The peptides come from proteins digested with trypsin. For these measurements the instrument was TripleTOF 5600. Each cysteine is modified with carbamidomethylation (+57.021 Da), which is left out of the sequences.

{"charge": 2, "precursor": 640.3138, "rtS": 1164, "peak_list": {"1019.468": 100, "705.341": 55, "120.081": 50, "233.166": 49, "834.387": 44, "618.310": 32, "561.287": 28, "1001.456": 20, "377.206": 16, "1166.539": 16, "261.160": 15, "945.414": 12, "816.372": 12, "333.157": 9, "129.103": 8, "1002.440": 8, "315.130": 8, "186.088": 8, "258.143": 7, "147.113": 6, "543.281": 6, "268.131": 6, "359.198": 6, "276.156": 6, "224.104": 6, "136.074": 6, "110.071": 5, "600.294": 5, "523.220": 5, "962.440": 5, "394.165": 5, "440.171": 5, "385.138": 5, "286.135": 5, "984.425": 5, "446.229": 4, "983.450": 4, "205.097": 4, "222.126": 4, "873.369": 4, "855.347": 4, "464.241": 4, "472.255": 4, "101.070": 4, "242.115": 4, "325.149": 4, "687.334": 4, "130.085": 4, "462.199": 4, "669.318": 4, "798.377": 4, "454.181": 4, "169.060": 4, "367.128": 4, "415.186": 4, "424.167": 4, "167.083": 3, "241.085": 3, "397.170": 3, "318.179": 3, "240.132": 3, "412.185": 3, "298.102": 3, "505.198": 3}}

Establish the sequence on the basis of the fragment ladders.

The precursor sits at m/z 640.3138 with charge 2+, so the neutral mass is 1278.613 Da.

y ladder, starting at 19.018 for water plus a proton, read from the C-terminus:
y1 147.113: +128.095 = K
y2 276.156: +129.043 = E
y3 377.206: +101.050 = T
y4 464.241: +87.035 = S
y5 561.287: +97.046 = P
y6 618.310: +57.023 = G
y7 705.341: +87.031 = S
y8 834.387: +129.046 = E
y9 962.440: +128.053 = Q
y10 1019.468: +57.028 = G
y11 1166.539: +147.071 = F
The last y ion falls 113.08 short of MH+, which corresponds to L/I

Here is the b series, read from the N-terminus and starting from a proton (1.007):
b2 261.160: +260.153 = perhaps F + L/I (order unknown)
b3 318.179: +57.019 = G

The peptide comes out as LFGQESGPSTEK, calculated mass 1278.609 Da. Note that the steps do not separate L from I.

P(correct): 0.99
Annotation: 101.070 is immonium Q; 120.081 is immonium F; 129.103 is y1-H2O; 130.085 is y1-NH3; 147.113 is y1; 186.088 is GQ internal; 205.097 is FG internal; 224.104 is SGP-H2O internal; 233.166 is a2; 242.115 is SGP internal; 258.143 is y2-H2O; 261.160 is b2; 276.156 is y2; 315.130 is GQE internal; 318.179 is b3; 333.157 is FGQ internal; 359.198 is y3-H2O; 377.206 is y3; 446.229 is y4-H2O; 462.199 is FGQE internal; 464.241 is y4; 543.281 is y5-H2O; 561.287 is y5; 600.294 is y6-H2O; 618.310 is y6; 687.334 is y7-H2O; 705.341 is y7; 798.377 is b8-H2O; 816.372 is y8-H2O; 834.387 is y8; 945.414 is y9-NH3; 962.440 is y9; 1001.456 is y10-H2O; 1002.440 is y10-NH3; 1019.468 is y10; 1166.539 is y11